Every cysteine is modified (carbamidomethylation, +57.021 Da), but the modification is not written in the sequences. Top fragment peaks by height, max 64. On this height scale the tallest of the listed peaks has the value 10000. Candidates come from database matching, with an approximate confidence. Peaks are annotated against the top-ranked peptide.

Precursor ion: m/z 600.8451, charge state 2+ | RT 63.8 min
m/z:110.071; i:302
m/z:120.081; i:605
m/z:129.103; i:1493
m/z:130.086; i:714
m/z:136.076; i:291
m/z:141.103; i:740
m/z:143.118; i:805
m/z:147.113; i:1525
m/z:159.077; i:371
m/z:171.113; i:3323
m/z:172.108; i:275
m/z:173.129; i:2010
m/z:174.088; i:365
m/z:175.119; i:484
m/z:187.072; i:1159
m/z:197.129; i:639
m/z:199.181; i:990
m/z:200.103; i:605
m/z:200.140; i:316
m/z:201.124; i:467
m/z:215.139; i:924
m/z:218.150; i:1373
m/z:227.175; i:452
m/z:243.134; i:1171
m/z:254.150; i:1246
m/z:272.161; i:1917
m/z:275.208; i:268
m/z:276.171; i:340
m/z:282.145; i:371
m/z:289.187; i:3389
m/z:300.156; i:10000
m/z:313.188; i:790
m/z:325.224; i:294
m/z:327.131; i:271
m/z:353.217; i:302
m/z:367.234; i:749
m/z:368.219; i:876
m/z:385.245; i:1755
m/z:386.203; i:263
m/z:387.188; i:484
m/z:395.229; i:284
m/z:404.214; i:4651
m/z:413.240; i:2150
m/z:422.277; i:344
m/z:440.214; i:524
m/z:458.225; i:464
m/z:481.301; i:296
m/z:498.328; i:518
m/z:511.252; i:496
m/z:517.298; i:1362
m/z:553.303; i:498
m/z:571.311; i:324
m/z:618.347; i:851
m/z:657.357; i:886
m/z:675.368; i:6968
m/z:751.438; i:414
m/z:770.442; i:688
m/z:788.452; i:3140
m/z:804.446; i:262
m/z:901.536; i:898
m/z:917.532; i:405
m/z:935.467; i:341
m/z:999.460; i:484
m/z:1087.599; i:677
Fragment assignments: 147.113 (y(1)), 218.150 (y(2)), 289.187 (y(3)), 404.214 (y(4)), 517.298 (y(5)), 618.347 (y(6)), 675.368 (y(7)), 788.452 (y(8)), 901.536 (y(9)), 1087.599 (y(11)), 171.113 (b(2)), 300.156 (b(3)), 413.240 (b(4)), 129.103 (y(1)-H2O), 130.086 (y(1)-NH3), 200.140 (y(2)-H2O), 201.124 (y(2)-NH3), 386.203 (y(4)-H2O), 387.188 (y(4)-NH3), 657.357 (y(7)-H2O), 770.442 (y(8)-H2O), 282.145 (b(3)-H2O), 395.229 (b(4)-H2O), 143.118 (a(2)), 272.161 (a(3)), 385.245 (a(4)), 159.077 (int. GT), 187.072 (int. GE), 197.129 (int. TL-H2O), 199.181 (int. LI-CO), 215.139 (int. TL), 227.175 (int. LI), 243.134 (int. EL)
Leading candidate: LGELIGTLN(deam)AAK - 99%
Calculated monoisotopic mass: 1199.6762 Da | Mass error: -0.4 ppm | Cleavages seen: 11 of 11 | Taxon: Homo sapiens | Neutral mass: 1199.676 Da

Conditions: The sample derives from Homo sapiens. Sample conditions: clinical group: histologically normal; time: fetal; material: placenta; extract: basic reversed-phase peptide fractionation; method: basic reversed-phase fractionation, LTQ Orbitrap Elite; fraction: 18. Precursor fragmentation: HCD.